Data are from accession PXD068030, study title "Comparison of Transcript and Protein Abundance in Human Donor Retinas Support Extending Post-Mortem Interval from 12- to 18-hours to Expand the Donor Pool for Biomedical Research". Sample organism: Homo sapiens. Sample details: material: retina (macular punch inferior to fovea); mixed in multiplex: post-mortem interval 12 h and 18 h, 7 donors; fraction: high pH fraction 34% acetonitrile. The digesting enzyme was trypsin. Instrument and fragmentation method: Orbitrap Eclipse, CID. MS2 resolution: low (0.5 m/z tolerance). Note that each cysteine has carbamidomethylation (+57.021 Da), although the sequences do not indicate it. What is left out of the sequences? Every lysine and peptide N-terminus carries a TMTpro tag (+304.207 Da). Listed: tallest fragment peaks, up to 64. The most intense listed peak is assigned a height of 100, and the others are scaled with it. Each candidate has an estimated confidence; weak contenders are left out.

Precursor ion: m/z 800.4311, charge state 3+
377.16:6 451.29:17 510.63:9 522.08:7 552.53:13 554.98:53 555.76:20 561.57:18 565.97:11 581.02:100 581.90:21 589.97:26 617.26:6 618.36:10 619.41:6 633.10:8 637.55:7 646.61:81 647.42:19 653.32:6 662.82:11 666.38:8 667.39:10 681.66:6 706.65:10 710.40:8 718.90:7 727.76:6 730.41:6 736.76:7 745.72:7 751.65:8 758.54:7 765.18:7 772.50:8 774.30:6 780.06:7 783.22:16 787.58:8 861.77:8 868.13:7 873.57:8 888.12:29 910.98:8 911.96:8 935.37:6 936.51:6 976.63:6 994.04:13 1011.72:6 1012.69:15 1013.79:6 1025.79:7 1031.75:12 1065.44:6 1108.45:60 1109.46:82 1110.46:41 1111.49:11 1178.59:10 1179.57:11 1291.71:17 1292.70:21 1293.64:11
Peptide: VLLQDFTGIPAMVDFAAMR
Match confidence: 90%
Formula: C103[13C]7H176N24[15N]2O29S2; Theoretical neutral mass: 2398.2714 Da; Error: +0.1 ppm; Matched intensity: 30%; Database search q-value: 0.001; Measured neutral mass: 2398.271 Da; Stretches of unproven order: V1-Q4, F6-T7, P10-V13, D14-F15, A17-R19
Labelled peaks:
377.16 6 y3
451.29 17 ?
510.63 9 ?
522.08 7 ?
552.53 13 ?
554.98 53 y10++
555.76 20 ?
561.57 18 b7++
565.97 11 ?
581.02 100 ?
581.90 21 ?
589.97 26 b8++
617.26 6 ?
618.36 10 ?
619.41 6 ?
633.10 8 ?
637.55 7 b9-H2O++
646.61 81 b9++
647.42 19 ?
653.32 6 ?
662.82 11 ?
666.38 8 ?
667.39 10 ?
681.66 6 ?
706.65 10 ?
710.40 8 y6
718.90 7 ?
727.76 6 ?
730.41 6 ?
736.76 7 ?
745.72 7 ?
751.65 8 ?
758.54 7 b4
765.18 7 ?
772.50 8 ?
774.30 6 ?
780.06 7 ?
783.22 16 ?
787.58 8 ?
861.77 8 ?
868.13 7 ?
873.57 8 b5
888.12 29 ?
910.98 8 ?
911.96 8 ?
935.37 6 ?
936.51 6 ?
976.63 6 b15++
994.04 13 ?
1011.72 6 ?
1012.69 15 ?
1013.79 6 ?
1025.79 7 ?
1031.75 12 ?
1065.44 6 ?
1108.45 60 y10
1109.46 82 ?
1110.46 41 ?
1111.49 11 ?
1178.59 10 b8
1179.57 11 ?
1291.71 17 b9
1292.70 21 ?
1293.64 11 ?